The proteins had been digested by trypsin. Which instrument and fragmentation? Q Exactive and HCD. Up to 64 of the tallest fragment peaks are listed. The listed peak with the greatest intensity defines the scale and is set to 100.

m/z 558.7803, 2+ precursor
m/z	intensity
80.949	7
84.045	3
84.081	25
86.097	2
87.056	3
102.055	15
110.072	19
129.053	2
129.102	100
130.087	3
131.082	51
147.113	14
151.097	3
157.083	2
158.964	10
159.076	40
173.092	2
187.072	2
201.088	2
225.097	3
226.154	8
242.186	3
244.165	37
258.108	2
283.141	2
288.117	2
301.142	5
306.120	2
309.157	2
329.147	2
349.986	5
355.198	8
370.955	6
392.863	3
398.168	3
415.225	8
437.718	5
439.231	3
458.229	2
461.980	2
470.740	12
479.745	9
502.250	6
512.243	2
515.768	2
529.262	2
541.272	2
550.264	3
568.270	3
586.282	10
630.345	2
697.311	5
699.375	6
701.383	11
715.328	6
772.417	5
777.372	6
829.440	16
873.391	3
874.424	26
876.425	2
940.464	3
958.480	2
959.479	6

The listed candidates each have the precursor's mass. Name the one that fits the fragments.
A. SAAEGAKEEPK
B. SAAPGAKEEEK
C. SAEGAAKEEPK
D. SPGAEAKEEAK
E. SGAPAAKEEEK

Answer: C

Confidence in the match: 99%
Fragment matches:
immonium E-H2O 84.05
immonium K-NH3 84.08
immonium E 102.06
y1-H2O 129.10
y1-NH3 130.09
a2 131.08
y1 147.11
b2 159.08
AE-CO internal 173.09
EG internal 187.07
AE internal 201.09
y2-H2O 226.15
y2 244.17
AEG internal 258.11
b3 288.12
AEGA internal 329.15
y3-H2O 355.20
b5-H2O 398.17
y8^2+ 415.23
y9-H2O^2+ 470.74
y9^2+ 479.75
y4 502.25
precursor-NH3^2+ 550.26
y5 630.35
y6 701.38
y7 772.42
y8 829.44
b9 873.39
y9-H2O 940.46
y9 958.48